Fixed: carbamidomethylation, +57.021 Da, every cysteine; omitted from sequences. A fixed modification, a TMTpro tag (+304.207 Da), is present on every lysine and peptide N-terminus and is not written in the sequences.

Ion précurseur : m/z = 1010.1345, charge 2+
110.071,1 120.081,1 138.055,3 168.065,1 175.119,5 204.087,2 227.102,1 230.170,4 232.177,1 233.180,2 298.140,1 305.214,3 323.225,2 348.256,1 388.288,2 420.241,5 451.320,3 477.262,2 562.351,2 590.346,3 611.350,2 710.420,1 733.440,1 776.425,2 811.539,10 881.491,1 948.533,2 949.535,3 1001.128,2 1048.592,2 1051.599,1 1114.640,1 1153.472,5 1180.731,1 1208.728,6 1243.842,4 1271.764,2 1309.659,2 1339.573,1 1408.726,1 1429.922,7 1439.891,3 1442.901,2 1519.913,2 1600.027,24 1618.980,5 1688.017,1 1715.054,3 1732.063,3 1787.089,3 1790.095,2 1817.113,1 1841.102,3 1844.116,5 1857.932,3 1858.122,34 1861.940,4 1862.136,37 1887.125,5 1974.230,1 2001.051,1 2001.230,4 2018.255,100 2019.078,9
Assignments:
ion	m/z
y1	175.119
y7	811.539
y8	1243.842
y9	1429.922
y11	1600.027
b1	420.241
b2	477.262
b3	590.346
b4	776.425
b5	1208.728
b8	1519.913
b9	1618.980
b10	1732.063
a3	562.351
a5	1180.731
precursor-H2O++	1001.128
whole tag	305.214
Ranking: {"DGIWKPTLVILR": "almost certain"}
Modified residues: only the fixed ones
Formula: C83[13C]14H161N19[15N]4O22
Share of listed intensity explained: 24%
Bond coverage: 9 of 11
Protein match: Actin-related protein 2/3 complex subunit 1A (Arpc1a, Q99PD4)

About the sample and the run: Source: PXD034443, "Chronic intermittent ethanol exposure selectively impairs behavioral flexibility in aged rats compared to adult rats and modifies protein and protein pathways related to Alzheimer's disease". Organism: Rattus norvegicus. The sample: material: hippocampus; time: aged (70 weeks old at start); tmt mix: ethanol gavage and water gavage rats; fraction: 23. The sample was digested using trypsin. The spectra were recorded on Q Exactive HF.